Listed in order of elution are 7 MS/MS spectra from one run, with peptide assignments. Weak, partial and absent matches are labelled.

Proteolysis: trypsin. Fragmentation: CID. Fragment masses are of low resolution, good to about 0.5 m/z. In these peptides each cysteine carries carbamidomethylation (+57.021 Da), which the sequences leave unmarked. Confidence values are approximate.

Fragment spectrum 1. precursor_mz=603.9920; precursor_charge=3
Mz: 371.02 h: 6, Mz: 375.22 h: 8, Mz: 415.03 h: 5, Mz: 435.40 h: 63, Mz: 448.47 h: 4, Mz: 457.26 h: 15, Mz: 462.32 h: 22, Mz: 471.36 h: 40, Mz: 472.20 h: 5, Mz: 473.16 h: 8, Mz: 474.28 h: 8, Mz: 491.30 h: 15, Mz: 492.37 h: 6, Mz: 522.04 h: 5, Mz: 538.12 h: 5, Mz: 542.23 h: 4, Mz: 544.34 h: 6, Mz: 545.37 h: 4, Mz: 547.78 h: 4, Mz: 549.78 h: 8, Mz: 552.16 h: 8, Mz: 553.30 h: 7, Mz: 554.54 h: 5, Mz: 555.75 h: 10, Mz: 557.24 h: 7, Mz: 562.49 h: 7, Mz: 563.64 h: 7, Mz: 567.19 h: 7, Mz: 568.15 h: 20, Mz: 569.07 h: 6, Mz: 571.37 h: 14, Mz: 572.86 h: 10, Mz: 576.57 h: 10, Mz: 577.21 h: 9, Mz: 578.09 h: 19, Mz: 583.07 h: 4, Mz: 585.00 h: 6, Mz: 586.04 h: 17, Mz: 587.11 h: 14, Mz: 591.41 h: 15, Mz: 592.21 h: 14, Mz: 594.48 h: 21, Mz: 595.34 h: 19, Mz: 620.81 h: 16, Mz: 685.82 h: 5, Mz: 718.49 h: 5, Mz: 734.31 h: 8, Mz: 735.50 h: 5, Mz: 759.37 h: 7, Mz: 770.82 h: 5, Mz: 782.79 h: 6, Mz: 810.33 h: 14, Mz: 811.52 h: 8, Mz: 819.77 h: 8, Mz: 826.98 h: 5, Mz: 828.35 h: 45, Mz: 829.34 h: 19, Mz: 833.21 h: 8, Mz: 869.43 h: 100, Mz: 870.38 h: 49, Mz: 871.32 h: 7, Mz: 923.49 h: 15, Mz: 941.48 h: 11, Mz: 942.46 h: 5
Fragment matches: 462.32: y(4), 869.43: y(7) +PYF, 435.40: y(7)^2+, 620.81: y(10)^2+ +QEL, 571.37: b(6), 828.35: b(8) +QE, 941.48: b(9) +L, 471.36: b(9)^2+, 923.49: b(9)-H2O, 829.34: b(8) M+1, 870.38: y(7) M+1, 942.46: b(9) M+1
Rank 1: LGTVTVQELPYFDTVK
Probability correct: 90%
PTMs: none | Monoisotopic mass: 1808.9560 Da | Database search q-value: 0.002 | Order taken from the database: L1-V6, Q7-E8, P10-F12, D13-K16

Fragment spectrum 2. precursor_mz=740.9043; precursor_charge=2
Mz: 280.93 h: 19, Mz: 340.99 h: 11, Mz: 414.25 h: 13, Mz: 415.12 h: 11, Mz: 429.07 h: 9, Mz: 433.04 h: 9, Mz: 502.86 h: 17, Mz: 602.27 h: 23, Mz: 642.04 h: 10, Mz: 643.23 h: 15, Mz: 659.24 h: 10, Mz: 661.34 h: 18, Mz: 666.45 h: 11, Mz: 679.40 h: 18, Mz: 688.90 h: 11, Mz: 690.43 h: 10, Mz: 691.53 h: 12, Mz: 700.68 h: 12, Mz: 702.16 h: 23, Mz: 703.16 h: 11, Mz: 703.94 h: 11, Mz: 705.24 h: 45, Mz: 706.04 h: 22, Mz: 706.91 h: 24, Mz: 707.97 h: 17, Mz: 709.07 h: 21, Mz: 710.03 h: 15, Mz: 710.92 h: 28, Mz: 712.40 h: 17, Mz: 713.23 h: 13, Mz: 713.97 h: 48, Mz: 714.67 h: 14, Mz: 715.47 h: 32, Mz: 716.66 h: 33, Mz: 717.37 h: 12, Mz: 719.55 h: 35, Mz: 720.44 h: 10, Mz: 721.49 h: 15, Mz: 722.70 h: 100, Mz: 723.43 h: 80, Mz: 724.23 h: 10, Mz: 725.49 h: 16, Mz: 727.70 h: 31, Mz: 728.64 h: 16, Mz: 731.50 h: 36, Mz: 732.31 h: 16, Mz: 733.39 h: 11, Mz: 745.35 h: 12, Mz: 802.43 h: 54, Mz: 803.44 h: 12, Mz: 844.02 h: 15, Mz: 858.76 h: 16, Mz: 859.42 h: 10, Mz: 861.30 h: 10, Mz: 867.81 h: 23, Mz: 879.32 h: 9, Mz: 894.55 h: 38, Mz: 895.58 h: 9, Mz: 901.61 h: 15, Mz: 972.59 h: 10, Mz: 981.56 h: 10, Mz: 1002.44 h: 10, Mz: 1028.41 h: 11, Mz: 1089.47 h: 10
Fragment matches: 602.27: y(5), 715.47: y(6) +L, 802.43: y(7) +S, 901.61: y(8) +V, 1002.44: y(9) +T, 1089.47: y(10) +S, 679.40: b(6), 879.32: b(8) +SL, 661.34: b(6)-H2O, 731.50: precursor-H2O^2+, 803.44: y(7) M+1
Rank 1: DYLSTVSLNVITR
Probability correct: 90%
PTMs: none | Monoisotopic mass: 1479.7933 Da | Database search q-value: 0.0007 | Order taken from the database: D1-L3, N9-R13

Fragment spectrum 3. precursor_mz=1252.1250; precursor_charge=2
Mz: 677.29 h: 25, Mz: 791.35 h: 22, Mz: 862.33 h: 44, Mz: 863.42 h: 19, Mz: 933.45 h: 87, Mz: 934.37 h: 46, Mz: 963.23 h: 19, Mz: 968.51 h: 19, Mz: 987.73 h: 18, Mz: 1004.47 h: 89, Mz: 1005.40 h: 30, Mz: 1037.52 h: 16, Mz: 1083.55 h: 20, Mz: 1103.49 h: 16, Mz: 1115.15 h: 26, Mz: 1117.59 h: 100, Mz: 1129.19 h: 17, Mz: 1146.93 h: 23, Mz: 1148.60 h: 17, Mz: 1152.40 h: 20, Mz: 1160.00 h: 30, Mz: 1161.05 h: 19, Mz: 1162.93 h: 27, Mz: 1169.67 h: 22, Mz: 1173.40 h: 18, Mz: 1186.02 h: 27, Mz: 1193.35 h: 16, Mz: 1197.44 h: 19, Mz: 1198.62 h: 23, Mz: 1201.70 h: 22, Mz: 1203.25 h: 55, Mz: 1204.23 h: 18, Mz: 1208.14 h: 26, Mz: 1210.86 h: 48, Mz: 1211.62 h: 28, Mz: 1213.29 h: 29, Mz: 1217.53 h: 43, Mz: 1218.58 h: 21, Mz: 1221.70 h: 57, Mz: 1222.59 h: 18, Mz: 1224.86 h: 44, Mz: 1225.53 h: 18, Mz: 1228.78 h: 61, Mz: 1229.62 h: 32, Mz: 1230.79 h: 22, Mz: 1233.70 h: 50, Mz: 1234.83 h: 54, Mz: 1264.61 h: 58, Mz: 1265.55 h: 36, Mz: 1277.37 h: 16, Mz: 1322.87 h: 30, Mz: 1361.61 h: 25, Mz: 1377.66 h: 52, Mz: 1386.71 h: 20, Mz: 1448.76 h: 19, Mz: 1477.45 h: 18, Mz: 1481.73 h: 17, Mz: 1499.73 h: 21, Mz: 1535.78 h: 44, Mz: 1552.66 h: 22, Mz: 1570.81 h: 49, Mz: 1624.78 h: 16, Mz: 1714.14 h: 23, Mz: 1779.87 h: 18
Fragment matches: 677.29: y(6), 791.35: y(7) +N, 862.33: y(8) +A, 933.45: y(9) +A, 1004.47: y(10) +A, 1117.59: y(11) +L, 1264.61: y(12) +F, 1377.66: y(13) +L, 1448.76: y(14) +A, 1535.78: y(15) +S, 1160.00: y(23)^2+, 968.51: b(10), 1386.71: b(14), 1499.73: b(15) +L, 1570.81: b(16) +A, 1037.52: b(11)-H2O, 1481.73: b(15)-H2O, 1552.66: b(16)-H2O, 1624.78: b(17)-NH3, 863.42: y(8) M+1, 934.37: y(9) M+1, 1005.40: y(10) M+1, 1265.55: y(12) M+1
Rank 1: ALYGGTGNYASALFLAAANSNSLEK
Probability correct: 90%
PTMs: none | Monoisotopic mass: 2502.2391 Da | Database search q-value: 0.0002 | Order taken from the database: A1-L2, Y3-A10, S20-K25

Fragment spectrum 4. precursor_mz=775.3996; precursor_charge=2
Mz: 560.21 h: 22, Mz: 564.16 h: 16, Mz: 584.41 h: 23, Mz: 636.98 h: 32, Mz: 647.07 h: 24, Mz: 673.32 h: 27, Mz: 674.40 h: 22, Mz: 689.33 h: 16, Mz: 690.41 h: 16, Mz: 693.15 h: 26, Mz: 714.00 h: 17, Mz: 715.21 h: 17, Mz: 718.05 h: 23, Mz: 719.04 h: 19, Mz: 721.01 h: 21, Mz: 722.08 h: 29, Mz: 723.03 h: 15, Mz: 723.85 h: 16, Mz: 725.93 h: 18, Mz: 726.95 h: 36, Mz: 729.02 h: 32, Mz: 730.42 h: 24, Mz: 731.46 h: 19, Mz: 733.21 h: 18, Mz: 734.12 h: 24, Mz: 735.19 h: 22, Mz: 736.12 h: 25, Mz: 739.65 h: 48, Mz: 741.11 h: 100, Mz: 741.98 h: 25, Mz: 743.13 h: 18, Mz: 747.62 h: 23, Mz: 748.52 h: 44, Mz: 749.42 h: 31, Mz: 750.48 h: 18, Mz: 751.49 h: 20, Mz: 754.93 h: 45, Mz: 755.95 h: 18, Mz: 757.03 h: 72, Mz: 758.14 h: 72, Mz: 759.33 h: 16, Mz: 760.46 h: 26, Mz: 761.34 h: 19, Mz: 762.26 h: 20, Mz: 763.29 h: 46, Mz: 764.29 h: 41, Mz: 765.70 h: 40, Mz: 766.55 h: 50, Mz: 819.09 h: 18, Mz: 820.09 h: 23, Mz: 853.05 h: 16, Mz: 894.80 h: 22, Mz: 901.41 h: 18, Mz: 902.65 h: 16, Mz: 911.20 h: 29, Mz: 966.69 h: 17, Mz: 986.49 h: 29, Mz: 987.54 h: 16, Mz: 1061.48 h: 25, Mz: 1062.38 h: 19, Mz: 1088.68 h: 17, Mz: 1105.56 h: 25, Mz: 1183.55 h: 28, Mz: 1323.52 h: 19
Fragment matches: 560.21: y(5), 673.32: y(6) +L, 901.41: y(8) +DI, 1061.48: y(9) +C, 1323.52: y(11) +DF, 1105.56: b(9), 766.55: precursor-H2O^2+, 1062.38: y(9) M+1
Rank 1: LLDFCDILDVQAK
Probability correct: 45%
Competing matches: LIDFCDILDVQAK (confidence 45%)

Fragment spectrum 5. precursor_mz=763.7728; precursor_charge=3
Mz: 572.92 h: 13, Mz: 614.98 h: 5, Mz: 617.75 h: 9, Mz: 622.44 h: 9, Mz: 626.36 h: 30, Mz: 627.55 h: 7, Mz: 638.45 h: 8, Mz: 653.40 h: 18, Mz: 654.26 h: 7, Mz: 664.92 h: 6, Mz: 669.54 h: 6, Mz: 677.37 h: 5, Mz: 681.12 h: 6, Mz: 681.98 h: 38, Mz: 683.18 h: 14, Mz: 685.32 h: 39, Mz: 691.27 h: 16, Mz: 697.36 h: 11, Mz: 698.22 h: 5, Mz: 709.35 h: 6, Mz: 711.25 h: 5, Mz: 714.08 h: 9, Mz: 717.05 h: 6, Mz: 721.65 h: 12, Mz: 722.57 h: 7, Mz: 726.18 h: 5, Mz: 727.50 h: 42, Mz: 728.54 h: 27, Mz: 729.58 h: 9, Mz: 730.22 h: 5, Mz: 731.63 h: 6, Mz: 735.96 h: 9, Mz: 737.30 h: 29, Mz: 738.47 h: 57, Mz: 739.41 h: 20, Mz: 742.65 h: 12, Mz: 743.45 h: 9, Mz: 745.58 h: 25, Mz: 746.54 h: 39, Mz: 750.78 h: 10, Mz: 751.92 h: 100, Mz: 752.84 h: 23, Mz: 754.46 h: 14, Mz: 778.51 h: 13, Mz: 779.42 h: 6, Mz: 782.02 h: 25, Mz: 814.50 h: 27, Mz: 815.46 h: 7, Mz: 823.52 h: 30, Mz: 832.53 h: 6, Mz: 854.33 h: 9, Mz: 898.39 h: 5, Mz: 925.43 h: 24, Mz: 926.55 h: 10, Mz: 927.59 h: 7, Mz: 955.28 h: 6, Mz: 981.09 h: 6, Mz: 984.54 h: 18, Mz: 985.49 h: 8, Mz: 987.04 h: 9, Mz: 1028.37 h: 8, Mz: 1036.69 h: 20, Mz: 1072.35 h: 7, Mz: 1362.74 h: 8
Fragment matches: 626.36: y(6), 727.50: y(7) +T, 814.50: y(8) +S, 984.54: y(10) +GL, 754.46: y(16)^2+, 854.33: b(8), 925.43: b(9) +A, 617.75: b(12)^2+ +PVL, 653.40: b(13)^2+ +A, 1362.74: b(14) +G, 681.98: b(14)^2+, 738.47: b(15)^2+ +L, 782.02: b(16)^2+ +S, 832.53: b(17)^2+ +T, 987.04: b(20)^2+ +PIV, 823.52: b(17)-H2O^2+, 627.55: y(6) M+1, 815.46: y(8) M+1, 926.55: b(9) M+1, 985.49: y(10) M+1
Rank 1: LSPQLDEAAPVLAGLSTPIVVAK
Probability correct: 90%
PTMs: none | Monoisotopic mass: 2288.2991 Da | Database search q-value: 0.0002 | Order taken from the database: L1-E7, P10-L12, P18-V20, V21-K23

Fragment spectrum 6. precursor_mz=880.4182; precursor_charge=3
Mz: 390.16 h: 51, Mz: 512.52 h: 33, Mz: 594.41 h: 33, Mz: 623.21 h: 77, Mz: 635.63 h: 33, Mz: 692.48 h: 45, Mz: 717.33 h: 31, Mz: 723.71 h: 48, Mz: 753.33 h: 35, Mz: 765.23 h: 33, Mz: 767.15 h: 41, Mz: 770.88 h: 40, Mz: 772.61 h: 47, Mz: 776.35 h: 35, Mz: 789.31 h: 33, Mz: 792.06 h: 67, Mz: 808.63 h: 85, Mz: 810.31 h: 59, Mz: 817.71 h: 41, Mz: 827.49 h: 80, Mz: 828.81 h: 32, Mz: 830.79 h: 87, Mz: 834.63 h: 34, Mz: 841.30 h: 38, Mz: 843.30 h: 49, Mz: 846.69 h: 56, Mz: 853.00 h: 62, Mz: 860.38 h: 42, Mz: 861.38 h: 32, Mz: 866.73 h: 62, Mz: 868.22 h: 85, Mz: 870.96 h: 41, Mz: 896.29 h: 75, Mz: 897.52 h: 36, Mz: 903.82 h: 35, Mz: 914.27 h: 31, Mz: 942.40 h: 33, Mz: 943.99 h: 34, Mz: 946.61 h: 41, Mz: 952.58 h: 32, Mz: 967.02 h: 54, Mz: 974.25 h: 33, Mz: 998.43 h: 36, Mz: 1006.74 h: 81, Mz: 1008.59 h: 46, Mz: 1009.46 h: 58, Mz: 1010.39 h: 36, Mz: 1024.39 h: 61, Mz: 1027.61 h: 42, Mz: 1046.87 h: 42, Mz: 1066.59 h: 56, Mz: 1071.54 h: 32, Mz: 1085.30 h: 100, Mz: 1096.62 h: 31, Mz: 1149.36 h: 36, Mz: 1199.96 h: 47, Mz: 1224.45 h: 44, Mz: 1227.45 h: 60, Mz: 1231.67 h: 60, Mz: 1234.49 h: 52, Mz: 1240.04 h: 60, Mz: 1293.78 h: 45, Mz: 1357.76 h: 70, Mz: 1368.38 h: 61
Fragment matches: 623.21: y(5), 896.29: y(8) +SDA, 1024.39: y(9) +Q, 776.35: y(14)^2+, 942.40: y(17)^2+ +ANF, 1085.30: y(20)^2+ +EGV, 1149.36: y(21)^2+ +Q, 808.63: b(15)^2+
Rank 1: VENQEGVANFDDILAQSDAFMVAR
Probability correct: 90%
PTMs: none | Monoisotopic mass: 2638.2333 Da | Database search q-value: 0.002 | Order taken from the database: V1-N3, E5-V7, A8-F10, D11-A15, S17-A19, F20-R24

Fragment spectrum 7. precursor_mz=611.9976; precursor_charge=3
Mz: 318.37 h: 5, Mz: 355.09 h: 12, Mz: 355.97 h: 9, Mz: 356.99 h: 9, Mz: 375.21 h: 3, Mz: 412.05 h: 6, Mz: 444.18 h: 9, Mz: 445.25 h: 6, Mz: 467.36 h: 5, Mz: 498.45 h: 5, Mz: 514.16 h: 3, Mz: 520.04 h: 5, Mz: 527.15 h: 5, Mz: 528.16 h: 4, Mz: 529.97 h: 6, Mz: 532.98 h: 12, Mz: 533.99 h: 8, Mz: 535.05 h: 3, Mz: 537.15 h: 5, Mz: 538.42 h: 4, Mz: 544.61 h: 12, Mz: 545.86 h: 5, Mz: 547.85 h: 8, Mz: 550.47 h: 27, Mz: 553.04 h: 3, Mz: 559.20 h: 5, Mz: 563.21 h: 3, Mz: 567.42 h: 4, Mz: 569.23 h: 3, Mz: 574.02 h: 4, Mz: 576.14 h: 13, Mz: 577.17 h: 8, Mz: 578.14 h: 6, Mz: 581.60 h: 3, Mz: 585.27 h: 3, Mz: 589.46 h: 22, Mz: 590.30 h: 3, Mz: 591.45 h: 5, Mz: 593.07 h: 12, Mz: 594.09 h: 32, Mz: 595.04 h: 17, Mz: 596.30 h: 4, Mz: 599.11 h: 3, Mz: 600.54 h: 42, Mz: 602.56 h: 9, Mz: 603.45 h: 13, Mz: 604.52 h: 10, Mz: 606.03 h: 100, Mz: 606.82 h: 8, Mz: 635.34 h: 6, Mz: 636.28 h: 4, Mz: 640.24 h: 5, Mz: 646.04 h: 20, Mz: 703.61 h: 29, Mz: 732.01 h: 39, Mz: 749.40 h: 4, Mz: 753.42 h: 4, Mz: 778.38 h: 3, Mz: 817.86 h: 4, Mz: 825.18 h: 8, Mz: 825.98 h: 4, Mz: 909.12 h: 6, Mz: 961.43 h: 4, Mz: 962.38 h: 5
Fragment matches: 538.42: y(4), 635.34: y(5) +P, 749.40: y(6) +N, 467.36: y(8)^2+ +LA, 532.98: y(9)^2+ +M, 589.46: y(10)^2+ +L, 646.04: y(11)^2+ +L, 703.61: y(12)^2+ +D, 732.01: y(13)^2+ +G, 550.47: y(14)^3+ +W, 600.54: b(11)^2+, 355.09: b(3)-NH3, 606.03: precursor-H2O^3+
Rank 1: QGWGDLLMLANPLHLR
Probability correct: 99%
PTMs: none | Monoisotopic mass: 1832.9720 Da | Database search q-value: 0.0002 | Order taken from the database: Q1-G2, L9-A10, L13-R16